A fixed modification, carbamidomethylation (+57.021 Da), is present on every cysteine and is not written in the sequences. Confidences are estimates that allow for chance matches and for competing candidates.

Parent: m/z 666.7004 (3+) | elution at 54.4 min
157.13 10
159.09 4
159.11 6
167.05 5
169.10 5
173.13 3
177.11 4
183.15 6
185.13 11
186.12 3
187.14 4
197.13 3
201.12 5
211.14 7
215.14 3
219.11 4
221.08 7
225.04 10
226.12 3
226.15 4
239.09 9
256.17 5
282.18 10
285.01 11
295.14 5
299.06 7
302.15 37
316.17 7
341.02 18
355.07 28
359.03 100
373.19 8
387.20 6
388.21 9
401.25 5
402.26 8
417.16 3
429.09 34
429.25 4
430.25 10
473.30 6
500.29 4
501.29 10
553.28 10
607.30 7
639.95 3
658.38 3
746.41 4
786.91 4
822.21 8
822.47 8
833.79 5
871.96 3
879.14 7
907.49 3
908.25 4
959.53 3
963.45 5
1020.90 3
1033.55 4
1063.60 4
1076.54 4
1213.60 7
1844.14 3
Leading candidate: LAAAVLFVHLNCSENLVK
Reliability: good, 90%
Chemical formula: C90H148N24O25S
Calculated monoisotopic mass: 1997.0768 Da
Intensity explained: 11%
Taxon: Drosophila melanogaster
Observed mass: 1997.079 Da
Peak assignments: 963.45 is y8, 1076.54 is y9, 1213.60 is y10, 607.30 is y10++, 786.91 is y13++, 871.96 is y15++, 907.49 is y16++, 185.13 is b2, 256.17 is b3, 157.13 is a2

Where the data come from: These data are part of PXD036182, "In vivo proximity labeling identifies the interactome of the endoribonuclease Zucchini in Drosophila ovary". The sample derives from Drosophila melanogaster. The proteins were cleaved with trypsin. Data were collected with HCD fragmentation on Orbitrap Eclipse.